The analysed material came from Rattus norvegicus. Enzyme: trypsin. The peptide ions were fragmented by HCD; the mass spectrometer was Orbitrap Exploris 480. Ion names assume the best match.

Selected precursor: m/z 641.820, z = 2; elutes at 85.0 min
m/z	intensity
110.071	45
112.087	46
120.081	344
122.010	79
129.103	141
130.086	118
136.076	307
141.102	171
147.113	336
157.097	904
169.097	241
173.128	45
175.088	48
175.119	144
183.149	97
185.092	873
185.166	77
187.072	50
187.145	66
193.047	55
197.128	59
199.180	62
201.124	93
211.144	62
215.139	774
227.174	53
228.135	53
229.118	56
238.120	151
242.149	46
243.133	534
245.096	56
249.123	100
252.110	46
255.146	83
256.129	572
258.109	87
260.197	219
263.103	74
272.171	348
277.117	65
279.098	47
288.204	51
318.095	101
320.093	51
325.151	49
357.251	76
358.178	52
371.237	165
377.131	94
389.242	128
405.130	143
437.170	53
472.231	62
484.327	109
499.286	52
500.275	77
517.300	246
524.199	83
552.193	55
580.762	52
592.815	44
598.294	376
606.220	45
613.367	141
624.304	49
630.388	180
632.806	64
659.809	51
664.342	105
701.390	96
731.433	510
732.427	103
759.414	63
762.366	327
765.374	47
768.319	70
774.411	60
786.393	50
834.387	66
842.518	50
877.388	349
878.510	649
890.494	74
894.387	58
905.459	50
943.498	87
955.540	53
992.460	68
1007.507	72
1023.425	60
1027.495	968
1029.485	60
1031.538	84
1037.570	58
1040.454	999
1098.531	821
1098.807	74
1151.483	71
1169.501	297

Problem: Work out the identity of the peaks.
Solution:
y1 147.113
y2 260.197
y3 389.242
y4 517.300
y5 630.388
y6 731.433
y7 878.510
y8 1027.495
y9 1098.531
y10++ 598.294
b2 185.092
b3 256.129
b4 405.130
b5 552.193
b8 894.387
b9 1023.425
y1-H2O 129.103
y1-NH3 130.086
y4-H2O 499.286
y4-NH3 500.275
y5-NH3 613.367
b3-H2O 238.120
a2 157.097
a3 228.135
a4 377.131
a5 524.199
precursor-H2O++ 632.806
internal-PA-CO 141.102
internal-PA 169.097
internal-TL-CO 187.145
internal-TL-H2O 197.128
internal-TL 215.139
internal-LQ 242.149
internal-EL 243.133
internal-FT 249.123
internal-QE 258.109
internal-PAC[+45.9877] 318.095
imm F 120.081

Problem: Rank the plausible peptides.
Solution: SPAC[+45.9877]FTLQELK
Confidence in the match: 0.90

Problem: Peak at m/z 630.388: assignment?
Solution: The peak at m/z 630.388 belongs to y5, i.e. the last 5 residues (LQELK), charge 1+.

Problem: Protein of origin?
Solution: Ran GTPase-activating protein 1 (Rangap1, A0A0G2K5R3), residues 186 to 196 (other genes whose proteins hold it: 1).